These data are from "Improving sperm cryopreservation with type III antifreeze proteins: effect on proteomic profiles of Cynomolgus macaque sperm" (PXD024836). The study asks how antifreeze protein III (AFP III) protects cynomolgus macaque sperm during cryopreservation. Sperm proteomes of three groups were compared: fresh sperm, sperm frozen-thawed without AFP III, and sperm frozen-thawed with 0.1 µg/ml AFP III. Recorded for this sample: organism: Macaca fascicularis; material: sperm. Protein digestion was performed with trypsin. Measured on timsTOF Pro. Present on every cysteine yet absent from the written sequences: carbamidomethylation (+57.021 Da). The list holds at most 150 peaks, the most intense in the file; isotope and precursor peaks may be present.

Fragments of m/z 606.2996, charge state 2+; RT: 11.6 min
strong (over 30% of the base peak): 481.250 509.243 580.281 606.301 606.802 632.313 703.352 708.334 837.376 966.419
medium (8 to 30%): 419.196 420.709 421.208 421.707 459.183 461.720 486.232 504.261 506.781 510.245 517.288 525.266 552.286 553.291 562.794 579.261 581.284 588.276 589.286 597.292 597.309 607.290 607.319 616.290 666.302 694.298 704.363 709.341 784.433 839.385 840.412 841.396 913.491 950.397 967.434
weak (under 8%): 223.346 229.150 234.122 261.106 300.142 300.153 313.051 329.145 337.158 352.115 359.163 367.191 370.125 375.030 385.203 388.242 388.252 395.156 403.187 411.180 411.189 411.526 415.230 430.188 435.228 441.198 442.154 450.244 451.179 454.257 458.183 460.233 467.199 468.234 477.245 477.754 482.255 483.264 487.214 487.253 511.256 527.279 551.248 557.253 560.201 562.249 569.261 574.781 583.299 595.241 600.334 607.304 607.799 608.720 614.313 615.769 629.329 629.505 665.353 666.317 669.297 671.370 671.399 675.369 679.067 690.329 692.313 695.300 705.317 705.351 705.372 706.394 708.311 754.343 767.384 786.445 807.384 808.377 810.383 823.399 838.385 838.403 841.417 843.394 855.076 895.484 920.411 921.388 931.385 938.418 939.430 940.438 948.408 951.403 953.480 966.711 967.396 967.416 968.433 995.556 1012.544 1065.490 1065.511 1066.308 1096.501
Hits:
  (-18.01)-EFLHAQEEVK - 0.70
Observed mass: 1210.585 Da
Peak labels:
229.150: y(2)-NH3
337.158: int(HAQ)
419.196: b(7)^2+
420.709: y(7)^2+
458.183: int(AQEE)
477.245: y(8)^2+
481.250: a(4)
482.255: a(4) 13C
504.261: y(4)
509.243: b(4)
510.245: b(4) 13C
552.286: a(5)
580.281: b(5)
581.284: b(5) 13C
597.292: parent-H2O^2+
606.301: parent^2+
606.802: parent^2+ 13C
607.304: parent^2+ 13C2
614.313: y(5)-H2O
632.313: y(5)
690.329: b(6)-H2O
703.352: y(6)
708.334: b(6)
709.341: b(6) 13C
837.376: b(7)
838.385: b(7) 13C
840.412: y(7)
841.417: y(7) 13C
938.418: a(8)
939.430: a(8) 13C
948.408: b(8)-H2O
953.480: y(8)
966.419: b(8)
967.416: b(8) 13C
1065.490: b(9)